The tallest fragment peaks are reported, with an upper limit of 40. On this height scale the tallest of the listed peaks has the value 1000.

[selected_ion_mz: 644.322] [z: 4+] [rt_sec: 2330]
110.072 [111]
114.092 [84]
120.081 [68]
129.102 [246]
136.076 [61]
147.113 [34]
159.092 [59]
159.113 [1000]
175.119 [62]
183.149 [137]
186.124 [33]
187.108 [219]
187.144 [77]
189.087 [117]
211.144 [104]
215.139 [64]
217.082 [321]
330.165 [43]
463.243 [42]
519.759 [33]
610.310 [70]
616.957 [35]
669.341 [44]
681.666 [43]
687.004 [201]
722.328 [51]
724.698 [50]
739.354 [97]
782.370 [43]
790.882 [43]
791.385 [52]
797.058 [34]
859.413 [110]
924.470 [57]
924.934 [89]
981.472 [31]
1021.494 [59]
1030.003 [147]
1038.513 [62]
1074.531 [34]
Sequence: SVSELPIMHQDWLNGKEFKC[Carbamidomethyl]R, very high, 99%
Mods: carbamidomethylation on C20
Molecular formula: C113H176N32O33S2
Monoisotopic mass: 2573.2519 Da
Explained intensity: 84%
Bond coverage: 14 of 20
Order taken from the database: S1-V2, S3-E4, Q10-D11, W12-L13, G15-K16, K19-C20
Matched peaks: {"a2": 159.11, "int. SE": 217.08, "b2": 187.11, "y16^3+": 687.00, "y16^2+": 1030.00, "int. LP-CO": 183.15, "int. SE-CO": 189.09, "immonium H": 110.07, "y13^2+": 859.41, "int. LP": 211.14, "y5": 739.35, "y14^2+": 924.93, "y4": 610.31, "immonium F": 120.08, "y1": 175.12, "y8": 1038.51, "immonium W": 159.09, "y8-NH3": 1021.49, "y7": 924.47, "y12^2+ iso1": 791.39, "y5-NH3": 722.33, "y17^3+": 724.70, "y10^2+": 669.34, "y12-NH3^2+": 782.37, "y12^2+": 790.88, "int. SEL": 330.17, "y3": 463.24, "y14^3+": 616.96, "int. GK": 186.12, "y8^2+": 519.76, "y15^2+": 981.47}

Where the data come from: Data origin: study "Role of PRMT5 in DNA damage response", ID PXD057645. The sample was taken from Homo sapiens. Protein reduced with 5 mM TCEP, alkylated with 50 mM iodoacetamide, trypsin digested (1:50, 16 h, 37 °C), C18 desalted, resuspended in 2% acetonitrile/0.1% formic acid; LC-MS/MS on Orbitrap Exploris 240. Proteins were cut into peptides with trypsin. The spectra come from Orbitrap Exploris 240, and fragmentation was by HCD.